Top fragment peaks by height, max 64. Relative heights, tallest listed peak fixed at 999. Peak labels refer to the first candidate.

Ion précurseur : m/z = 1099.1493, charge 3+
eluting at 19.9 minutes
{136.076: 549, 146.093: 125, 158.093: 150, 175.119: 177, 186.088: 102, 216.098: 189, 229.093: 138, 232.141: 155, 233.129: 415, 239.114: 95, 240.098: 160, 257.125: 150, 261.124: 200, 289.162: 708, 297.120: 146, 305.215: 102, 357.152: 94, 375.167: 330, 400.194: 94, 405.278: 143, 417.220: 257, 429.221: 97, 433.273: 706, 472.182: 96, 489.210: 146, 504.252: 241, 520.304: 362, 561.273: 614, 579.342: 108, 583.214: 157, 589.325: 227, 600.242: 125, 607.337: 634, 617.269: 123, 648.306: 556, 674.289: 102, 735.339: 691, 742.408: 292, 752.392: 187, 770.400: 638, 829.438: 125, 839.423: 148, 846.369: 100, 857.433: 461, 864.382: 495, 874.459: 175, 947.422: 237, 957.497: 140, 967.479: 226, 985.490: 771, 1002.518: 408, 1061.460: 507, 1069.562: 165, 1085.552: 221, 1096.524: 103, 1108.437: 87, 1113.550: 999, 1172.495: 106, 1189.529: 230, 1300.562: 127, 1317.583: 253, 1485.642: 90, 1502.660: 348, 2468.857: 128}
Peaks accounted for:
m/z 175.119: y1
m/z 232.141: y2
m/z 289.162: y3
m/z 417.220: y4
m/z 504.252: y5
m/z 561.273: y6
m/z 648.306: y7
m/z 735.339: y8
m/z 864.382: y9
m/z 433.273: b1
m/z 520.304: b2
m/z 607.337: b3
m/z 770.400: b4
m/z 857.433: b5
m/z 985.490: b6
m/z 1113.550: b7
m/z 158.093: y1-NH3
m/z 400.194: y4-NH3
m/z 846.369: y9-H2O
m/z 947.422: y10-CH4SO
m/z 1061.460: y11-CH4SO
m/z 1108.437: y11-NH3
m/z 1317.583: y13-CH4SO
m/z 1502.660: y15-CH4SO
m/z 589.325: b3-H2O
m/z 752.392: b4-H2O
m/z 839.423: b5-H2O
m/z 967.479: b6-H2O
m/z 1096.524: b7-NH3
m/z 405.278: a1
m/z 579.342: a3
m/z 742.408: a4
m/z 829.438: a5
m/z 957.497: a6
m/z 1085.552: a7
m/z 186.088: internal-QG
m/z 216.098: internal-SQ
m/z 229.093: internal-NN
m/z 233.129: internal-PY-CO
m/z 257.125: internal-QQ
m/z 261.124: internal-PY
m/z 357.152: internal-NNQ
m/z 375.167: internal-PYN
m/z 489.210: internal-PYNN
m/z 617.269: internal-PYNNQ
m/z 674.289: internal-PYNNQG
m/z 136.076: immonium Y
m/z 305.215: tag ion
Shortlist:
- [TMTpro]-QSSYSQQPYNNQGQQQNM[Oxidation]ESSGSQGGR | 99%
Explained intensity: 86%; Cleavages seen: 16 of 26; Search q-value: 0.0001

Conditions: The biological material was derived from Homo sapiens. Recorded for this sample: strain: LNCaP; material: nuclear lysate. Proteolytic enzyme: trypsin. How were the spectra acquired? On Orbitrap Exploris 480, using HCD.